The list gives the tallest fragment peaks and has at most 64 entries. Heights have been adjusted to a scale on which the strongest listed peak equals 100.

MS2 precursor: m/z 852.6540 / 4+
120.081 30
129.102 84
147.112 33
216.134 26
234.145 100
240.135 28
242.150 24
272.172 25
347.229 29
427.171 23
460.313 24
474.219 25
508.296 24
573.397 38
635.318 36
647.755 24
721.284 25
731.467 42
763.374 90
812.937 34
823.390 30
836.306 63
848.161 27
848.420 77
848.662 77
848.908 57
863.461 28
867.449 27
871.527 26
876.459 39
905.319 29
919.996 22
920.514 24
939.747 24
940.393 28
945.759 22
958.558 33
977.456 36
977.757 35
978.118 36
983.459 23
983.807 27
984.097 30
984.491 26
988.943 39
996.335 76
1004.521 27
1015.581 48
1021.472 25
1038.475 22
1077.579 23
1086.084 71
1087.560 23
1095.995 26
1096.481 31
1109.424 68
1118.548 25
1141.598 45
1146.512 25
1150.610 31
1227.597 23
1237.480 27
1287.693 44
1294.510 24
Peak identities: 272.172 -> y2 +PR | 867.449 -> y7 | 1227.597 -> y10 +C(+71.04)SV | 823.390 -> y14 2+ | 988.943 -> y17 2+ +TDD | 1038.475 -> y18 2+ +V | 1095.995 -> y19 2+ +D | 635.318 -> b5 | 763.374 -> b6 +Q | 876.459 -> b7 +I | 1004.521 -> b8 +Q | 1118.548 -> b9 +N | 848.161 -> prec-H2O 4+
Candidate: RDYSLQIQNVDVTDDGPYTC(+71.04)SVQTQHTPR
How sure: less likely

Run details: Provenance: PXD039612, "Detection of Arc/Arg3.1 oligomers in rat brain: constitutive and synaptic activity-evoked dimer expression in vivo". Organism(s): Rattus norvegicus. Protein cleavage by trypsin. Mass spectrometer Orbitrap Exploris 480, fragmentation HCD.